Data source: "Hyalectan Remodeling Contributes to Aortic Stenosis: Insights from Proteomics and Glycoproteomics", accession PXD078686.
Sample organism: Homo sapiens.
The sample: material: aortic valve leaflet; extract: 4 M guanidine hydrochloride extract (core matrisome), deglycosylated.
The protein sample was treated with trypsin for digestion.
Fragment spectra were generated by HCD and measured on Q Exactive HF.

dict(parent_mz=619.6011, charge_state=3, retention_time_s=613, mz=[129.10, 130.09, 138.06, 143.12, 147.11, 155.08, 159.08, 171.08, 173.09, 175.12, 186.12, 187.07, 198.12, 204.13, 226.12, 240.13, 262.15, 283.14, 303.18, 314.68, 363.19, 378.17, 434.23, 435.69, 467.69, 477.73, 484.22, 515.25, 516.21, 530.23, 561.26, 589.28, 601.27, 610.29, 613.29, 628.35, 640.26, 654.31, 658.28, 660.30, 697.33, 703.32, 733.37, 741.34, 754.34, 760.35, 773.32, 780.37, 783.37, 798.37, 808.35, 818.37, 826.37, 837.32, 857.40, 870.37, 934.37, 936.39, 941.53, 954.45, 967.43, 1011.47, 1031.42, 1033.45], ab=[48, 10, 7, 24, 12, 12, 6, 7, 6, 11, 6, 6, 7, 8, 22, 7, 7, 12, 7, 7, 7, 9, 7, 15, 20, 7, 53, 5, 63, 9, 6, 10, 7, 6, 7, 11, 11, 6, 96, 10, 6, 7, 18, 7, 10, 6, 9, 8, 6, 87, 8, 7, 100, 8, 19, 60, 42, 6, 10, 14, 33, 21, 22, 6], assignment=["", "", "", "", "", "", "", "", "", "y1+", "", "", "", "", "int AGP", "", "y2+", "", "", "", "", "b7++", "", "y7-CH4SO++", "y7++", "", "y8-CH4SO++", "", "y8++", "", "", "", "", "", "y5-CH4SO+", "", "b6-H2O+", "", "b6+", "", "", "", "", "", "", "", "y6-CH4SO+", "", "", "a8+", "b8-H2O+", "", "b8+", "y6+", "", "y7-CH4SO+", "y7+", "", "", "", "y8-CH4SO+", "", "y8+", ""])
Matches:
- ERDEAGPAPPC(+57.02)MM(+15.99)HSR (55%)
- ERDEAGPAPPC(+57.02)M(+15.99)MHSR (35%)
The fragments leave the site open.
Protein: Tubulointerstitial nephritis antigen-like (TINAGL1, Q9GZM7) | Residues: 299-314 | Taxon: Homo sapiens | Neutral mass: 1855.781 Da